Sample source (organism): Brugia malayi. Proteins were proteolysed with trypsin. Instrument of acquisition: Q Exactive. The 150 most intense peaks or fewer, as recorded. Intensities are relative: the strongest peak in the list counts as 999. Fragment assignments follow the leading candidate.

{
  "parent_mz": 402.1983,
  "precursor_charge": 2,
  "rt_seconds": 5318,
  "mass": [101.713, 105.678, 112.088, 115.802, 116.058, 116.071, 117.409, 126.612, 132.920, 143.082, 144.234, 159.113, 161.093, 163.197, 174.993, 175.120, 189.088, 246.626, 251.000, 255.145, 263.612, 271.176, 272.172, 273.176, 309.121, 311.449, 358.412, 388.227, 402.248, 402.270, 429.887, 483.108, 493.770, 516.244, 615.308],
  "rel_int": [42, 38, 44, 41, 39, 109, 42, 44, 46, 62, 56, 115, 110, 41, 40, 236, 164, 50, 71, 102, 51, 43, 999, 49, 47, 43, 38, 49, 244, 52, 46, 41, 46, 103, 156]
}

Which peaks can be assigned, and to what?
y_2 272.172 | y_1 175.120 | b_2 189.088 | y_5 615.308 | a_2 161.093 | y_4 516.244 | y_2-NH3 255.145 | y_2 iso1 273.176 | imm(R-NH3) 112.088

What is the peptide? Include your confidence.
{"TSVEDPR": "99%"}

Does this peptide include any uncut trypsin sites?
No missed sites.

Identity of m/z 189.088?
Ion: b_2. m/z: 189.088. Corresponds to the first 2 residues (TS), charge 1+.

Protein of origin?
Dihydrolipoyllysine-residue succinyltransferase component of 2-oxoglutarate dehydrogenase complex, mitochondrial (bma-dlst-1.2, A0A0H5S9A3), residues 448 to 454.

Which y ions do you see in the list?
y1, y2, y4 and y5.